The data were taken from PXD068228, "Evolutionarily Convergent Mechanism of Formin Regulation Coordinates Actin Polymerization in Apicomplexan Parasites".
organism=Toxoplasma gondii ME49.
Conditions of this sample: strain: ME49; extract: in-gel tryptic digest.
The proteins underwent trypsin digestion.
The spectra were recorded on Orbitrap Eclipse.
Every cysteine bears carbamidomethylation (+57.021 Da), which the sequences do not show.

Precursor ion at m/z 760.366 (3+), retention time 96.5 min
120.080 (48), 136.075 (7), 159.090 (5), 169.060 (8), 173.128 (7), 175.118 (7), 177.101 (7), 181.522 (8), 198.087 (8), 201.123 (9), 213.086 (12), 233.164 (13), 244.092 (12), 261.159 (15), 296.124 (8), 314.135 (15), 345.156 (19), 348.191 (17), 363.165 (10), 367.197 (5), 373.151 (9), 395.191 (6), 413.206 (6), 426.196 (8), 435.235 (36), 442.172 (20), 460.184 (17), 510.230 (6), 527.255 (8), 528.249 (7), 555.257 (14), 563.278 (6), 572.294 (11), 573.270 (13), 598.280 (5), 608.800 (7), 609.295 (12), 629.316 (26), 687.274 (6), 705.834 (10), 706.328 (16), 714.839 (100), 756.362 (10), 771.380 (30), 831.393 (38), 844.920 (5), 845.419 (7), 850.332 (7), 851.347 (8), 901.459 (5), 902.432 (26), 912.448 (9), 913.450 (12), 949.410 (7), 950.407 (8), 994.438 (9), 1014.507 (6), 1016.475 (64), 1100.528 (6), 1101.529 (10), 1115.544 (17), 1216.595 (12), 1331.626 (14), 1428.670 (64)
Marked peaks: 175.12 = y1 +R | 435.24 = y3 +PY | 572.29 = y4 +H | 629.32 = y5 +G | 831.39 = y7 +AM | 902.43 = y8 +A | 1016.48 = y9 +N | 1115.54 = y10 +V | 1216.60 = y11 +T | 608.80 = y11++ | 1331.63 = y12 +D | 1428.67 = y13 +P | 714.84 = y13++ | 771.38 = y14++ +L | 844.92 = y15++ +F | 901.46 = y16++ +L | 244.09 = b3 +EGG | 705.83 = y13-H2O++ | 706.33 = y13-NH3++ | 169.06 = b2-H2O | 373.15 = b4-H2O | 460.18 = b5-H2O | 573.27 = b6-H2O | 173.13 = internal-SL-CO | 201.12 = internal-SL | 213.09 = internal-PD | 233.16 = internal-LF-CO | 261.16 = internal-LF | 296.12 = internal-PDT-H2O | 314.14 = internal-PDT | 348.19 = internal-FSL | 413.21 = internal-PDTV | 598.28 = internal-PDTVNA | 120.08 = Imm-F | 136.08 = Imm-Y | 845.42 = y15++ iso1
Likeliest peptide: EGGFSLFLPDTVNAAMGHPYR (confident, 99%)
Molecular formula: C103H151N27O30S
Share of listed intensity explained: 74%
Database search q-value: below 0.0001
Protein match: Uncharacterized protein (TGME49_250820, A0A125YIE5)
Protein's organism: Toxoplasma gondii
Measured neutral mass: 2278.076 Da
Stretches of unproven order: E1-G3, F4-S5, A15-M16, P19-Y20